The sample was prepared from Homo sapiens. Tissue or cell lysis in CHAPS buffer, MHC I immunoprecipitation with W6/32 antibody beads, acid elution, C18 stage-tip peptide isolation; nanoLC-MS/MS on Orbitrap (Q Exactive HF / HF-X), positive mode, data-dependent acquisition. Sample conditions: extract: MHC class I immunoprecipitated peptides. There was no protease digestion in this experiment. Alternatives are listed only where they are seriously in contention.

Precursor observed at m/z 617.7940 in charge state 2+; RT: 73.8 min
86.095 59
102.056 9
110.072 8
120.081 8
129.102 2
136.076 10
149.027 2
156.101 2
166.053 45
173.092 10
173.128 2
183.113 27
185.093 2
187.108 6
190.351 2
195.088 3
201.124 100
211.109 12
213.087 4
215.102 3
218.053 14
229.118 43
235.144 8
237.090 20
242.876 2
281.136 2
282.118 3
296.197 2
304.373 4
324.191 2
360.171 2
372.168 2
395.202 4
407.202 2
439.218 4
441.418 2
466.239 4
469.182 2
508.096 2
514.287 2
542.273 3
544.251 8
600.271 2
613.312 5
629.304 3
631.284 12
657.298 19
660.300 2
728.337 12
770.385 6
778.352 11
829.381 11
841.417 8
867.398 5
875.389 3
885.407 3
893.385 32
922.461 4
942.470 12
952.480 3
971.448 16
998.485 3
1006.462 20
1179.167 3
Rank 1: EVIDFSHGLAM[Oxidation] (0.99)
Elemental formula: C54H83N13O18S
Monoisotopic mass: 1233.5700 Da
Precursor mass error: +2.8 ppm
Cleavages seen: 9 of 10
Neutral mass: 1233.573 Da
Stretches of unproven order: E1-V2
Ions assigned: y1 166.053; y2 237.090; y4 407.202; y5 544.251; y6 631.284; y7 778.352; y8 893.385; y9 1006.462; b2 229.118; b8 885.407; b9 998.485; y2-CH4SO 173.092; y8-CH4SO 829.381; y9-CH4SO 942.470; b2-H2O 211.109; b3-H2O 324.191; b4-H2O 439.218; b8-H2O 867.398; a1 102.056; a2 201.124; int. HG 195.088; int. SHG 282.118; int. FSH 372.168; int. SHGL 395.202; imm(L/I) 86.095; imm(H) 110.072; imm(F) 120.081